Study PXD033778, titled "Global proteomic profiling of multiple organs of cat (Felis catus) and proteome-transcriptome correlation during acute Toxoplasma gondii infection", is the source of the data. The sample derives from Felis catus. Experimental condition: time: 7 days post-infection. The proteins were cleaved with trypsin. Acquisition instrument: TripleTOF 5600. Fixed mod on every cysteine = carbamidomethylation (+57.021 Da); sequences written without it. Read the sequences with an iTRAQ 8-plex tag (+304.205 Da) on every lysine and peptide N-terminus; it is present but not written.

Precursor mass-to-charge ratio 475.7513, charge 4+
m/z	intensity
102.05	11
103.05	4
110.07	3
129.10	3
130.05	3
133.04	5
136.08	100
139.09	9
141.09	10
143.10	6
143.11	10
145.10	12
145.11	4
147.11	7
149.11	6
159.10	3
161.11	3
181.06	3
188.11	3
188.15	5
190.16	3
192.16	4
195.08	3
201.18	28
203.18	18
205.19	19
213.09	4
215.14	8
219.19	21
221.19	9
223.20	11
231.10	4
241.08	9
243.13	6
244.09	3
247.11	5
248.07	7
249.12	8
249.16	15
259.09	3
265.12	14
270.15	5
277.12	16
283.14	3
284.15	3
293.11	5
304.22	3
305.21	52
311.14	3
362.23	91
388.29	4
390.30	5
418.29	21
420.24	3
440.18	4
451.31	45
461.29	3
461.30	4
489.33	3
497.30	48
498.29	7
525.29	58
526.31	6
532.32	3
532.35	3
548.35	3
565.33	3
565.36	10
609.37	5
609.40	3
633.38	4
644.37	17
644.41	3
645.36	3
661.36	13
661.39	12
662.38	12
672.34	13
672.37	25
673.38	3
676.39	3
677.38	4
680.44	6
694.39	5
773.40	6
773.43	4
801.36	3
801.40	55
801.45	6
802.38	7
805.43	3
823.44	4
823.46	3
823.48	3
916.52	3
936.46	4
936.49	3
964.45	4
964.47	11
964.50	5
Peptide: GYFEYIEENK
Confidence: 0.99
Mass error: -6.0 ppm | Explained intensity: 52% | Cleavages seen: 9 of 9 | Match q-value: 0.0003 | Protein: Uncharacterized protein (HNRNPU, A0ABI7WM29) | Position in protein: 256-265 | Species: Felis catus | Order not fixed by the main ion series: none
Annotation: Imm-E (102.05), Imm-Y (136.08), IE-28 internal (215.14), EE-18 internal (241.08), IE internal (243.13), EN internal (244.09), FE-28 internal (249.12), EE internal (259.09), EY-28 internal (265.12), FE internal (277.12), EY internal (293.11), b1 (362.23), y1 (451.31), a2 (497.30), b2 (525.29), y2 (565.36), a3 (644.37), b3 (672.37), y3-18 (676.39), y3-17 (677.38), y3 (694.39), a4 (773.40), b4 (801.40), y4-18 (805.43), y4 (823.44), b5 (964.47)